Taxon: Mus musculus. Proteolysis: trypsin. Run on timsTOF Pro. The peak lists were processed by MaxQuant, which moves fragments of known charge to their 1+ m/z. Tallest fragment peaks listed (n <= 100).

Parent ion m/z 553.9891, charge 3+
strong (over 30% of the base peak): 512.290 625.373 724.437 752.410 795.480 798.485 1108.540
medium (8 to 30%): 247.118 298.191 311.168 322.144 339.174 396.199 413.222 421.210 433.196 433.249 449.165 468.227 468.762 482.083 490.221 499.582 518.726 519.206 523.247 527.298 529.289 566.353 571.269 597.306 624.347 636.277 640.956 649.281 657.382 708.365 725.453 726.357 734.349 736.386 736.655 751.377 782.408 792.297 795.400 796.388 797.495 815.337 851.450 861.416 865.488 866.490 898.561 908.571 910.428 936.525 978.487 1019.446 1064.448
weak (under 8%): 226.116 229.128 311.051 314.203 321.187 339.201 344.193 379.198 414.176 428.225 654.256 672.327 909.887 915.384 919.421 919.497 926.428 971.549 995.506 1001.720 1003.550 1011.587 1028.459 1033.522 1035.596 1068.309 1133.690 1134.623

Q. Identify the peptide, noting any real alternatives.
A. KNQGVPQIAVLVTHR
Probability correct: 0.99

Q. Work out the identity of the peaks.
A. 226.116 -> b2-NH3 | 339.201 -> int. PQI | 396.199 -> y3-NH3 | 413.222 -> y3 | 428.225 -> b4 | 433.249 -> b8++ | 468.762 -> b9++ | 512.290 -> y4 | 527.298 -> b5 | 624.347 -> b6 | 625.373 -> y5 | 724.437 -> y6 | 752.410 -> b7 | 795.480 -> y7 | 865.488 -> b8 | 908.571 -> y8 | 919.497 -> b9-NH3 | 936.525 -> b9 | 1035.596 -> b10 | 1133.690 -> y10